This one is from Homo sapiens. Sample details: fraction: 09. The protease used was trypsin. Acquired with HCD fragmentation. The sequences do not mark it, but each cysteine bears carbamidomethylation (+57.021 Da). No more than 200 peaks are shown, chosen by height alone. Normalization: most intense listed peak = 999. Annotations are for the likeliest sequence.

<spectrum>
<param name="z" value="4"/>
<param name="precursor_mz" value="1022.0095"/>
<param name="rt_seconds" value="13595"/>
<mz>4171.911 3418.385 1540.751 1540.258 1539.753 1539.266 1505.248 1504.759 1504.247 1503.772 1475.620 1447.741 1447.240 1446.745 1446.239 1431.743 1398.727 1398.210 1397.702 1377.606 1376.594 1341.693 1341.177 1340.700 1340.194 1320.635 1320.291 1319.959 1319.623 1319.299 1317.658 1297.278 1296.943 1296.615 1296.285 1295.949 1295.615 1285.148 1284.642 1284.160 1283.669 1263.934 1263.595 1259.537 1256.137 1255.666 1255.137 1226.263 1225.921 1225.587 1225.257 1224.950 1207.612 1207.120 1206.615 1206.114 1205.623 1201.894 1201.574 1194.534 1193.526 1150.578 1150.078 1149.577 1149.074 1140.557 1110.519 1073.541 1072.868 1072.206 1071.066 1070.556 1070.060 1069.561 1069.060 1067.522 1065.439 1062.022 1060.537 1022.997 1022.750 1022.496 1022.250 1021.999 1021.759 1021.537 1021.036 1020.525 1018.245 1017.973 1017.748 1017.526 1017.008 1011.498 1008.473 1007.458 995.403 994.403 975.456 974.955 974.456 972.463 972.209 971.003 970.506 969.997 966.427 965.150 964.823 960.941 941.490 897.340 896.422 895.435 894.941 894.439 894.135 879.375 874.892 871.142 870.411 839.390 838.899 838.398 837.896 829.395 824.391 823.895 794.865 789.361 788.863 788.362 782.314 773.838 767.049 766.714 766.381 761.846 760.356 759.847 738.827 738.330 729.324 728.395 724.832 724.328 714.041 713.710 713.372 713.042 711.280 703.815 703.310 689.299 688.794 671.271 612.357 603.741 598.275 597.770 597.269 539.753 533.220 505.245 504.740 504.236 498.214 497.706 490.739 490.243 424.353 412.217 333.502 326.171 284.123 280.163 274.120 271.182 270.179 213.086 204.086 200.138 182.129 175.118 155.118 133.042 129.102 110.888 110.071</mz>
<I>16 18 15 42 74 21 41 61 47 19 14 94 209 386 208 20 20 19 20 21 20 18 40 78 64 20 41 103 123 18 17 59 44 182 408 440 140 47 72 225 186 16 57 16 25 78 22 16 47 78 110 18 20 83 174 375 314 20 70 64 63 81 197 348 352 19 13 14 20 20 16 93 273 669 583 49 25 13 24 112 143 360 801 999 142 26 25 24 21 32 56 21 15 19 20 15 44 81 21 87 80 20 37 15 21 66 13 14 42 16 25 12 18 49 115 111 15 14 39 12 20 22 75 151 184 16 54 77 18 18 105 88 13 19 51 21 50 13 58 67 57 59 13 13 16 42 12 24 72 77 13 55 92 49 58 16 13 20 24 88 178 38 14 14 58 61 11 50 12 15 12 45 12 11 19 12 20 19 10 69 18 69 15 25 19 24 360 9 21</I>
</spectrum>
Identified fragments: 110.071 = imm H; 133.042 = imm C(cam); 175.118 = y1; 182.129 = b2-18; 200.138 = b2; 213.086 = int(PD); 270.179 = int(LGV); 271.182 = y4^2+; 274.120 = int(CL); 280.163 = b3-17; 284.123 = int(APD); 326.171 = int(PDL); 412.217 = b4; 504.236 = b10^2+; 504.740 = b10^2+ M+1; 505.245 = b10^2+ M+2; 539.753 = b11^2+; 597.269 = b12^2+; 597.770 = b12^2+ M+1; 598.275 = b12^2+ M+2; 612.357 = y10^2+; 703.310 = b14^2+; 703.815 = b14^2+ M+1; 713.042 = y18^3+; 713.372 = y18^3+ M+1; 713.710 = y18^3+ M+2; 714.041 = y18^3+ M+3; 759.847 = b15^2+; 760.356 = b15^2+ M+1; 766.381 = y19^3+; 766.714 = y19^3+ M+1; 767.049 = y19^3+ M+2; 788.362 = b16^2+; 788.863 = b16^2+ M+1; 789.361 = b16^2+ M+2; 829.395 = b17-17^2+; 837.896 = b17^2+; 838.398 = b17^2+ M+1; 838.899 = b17^2+ M+2; 870.411 = b9; 894.439 = b18^2+; 894.941 = b18^2+ M+1; 941.490 = y15^2+; 969.997 = y16^2+; 970.506 = y16^2+ M+1; 971.003 = y16^2+ M+2; 974.456 = b19^2+; 974.955 = b19^2+ M+1; 975.456 = b19^2+ M+2; 1007.458 = b10; 1021.759 = parent^4+; 1060.537 = y18-17^2+; 1069.060 = y18^2+; 1069.561 = y18^2+ M+1; 1070.060 = y18^2+ M+2; 1070.556 = y18^2+ M+3; 1072.206 = y28^3+; 1140.557 = y19-17^2+; 1149.074 = y19^2+; 1149.577 = y19^2+ M+1; 1150.078 = y19^2+ M+2; 1150.578 = y19^2+ M+3; 1193.526 = b12; 1194.534 = b12 M+1; 1205.623 = y20^2+; 1206.114 = y20^2+ M+1; 1206.615 = y20^2+ M+2; 1207.120 = y20^2+ M+3; 1224.950 = y33^3+; 1255.137 = y21^2+; 1283.669 = y22^2+; 1284.160 = y22^2+ M+1; 1295.615 = y35^3+; 1295.949 = y35^3+ M+1; 1296.285 = y35^3+ M+2; 1296.615 = y35^3+ M+3; 1319.299 = y36^3+; 1319.623 = y36^3+ M+1; 1319.959 = y36^3+ M+2; 1320.291 = y36^3+ M+3; 1340.194 = y23^2+; 1340.700 = y23^2+ M+1; 1397.702 = y24^2+; 1398.210 = y24^2+ M+1; 1446.239 = y25^2+; 1446.745 = y25^2+ M+1; 1447.240 = y25^2+ M+2; 1447.741 = y25^2+ M+3; 1503.772 = y26^2+; 1539.266 = y27^2+
Proposed peptide: KAPDAGGCLHADPDLGVLCPTGCQLQEALLQQERPIR isolated at M+1
Confidence in the match: 90%
Other contenders: none close
Elemental formula: C172H283N53O56S3; Matched intensity: 63%; Species: Homo sapiens; Order not shown by the fragments: P3-D4, A5-L9, P20-T21, C23-E27, A28-E33, R34-I36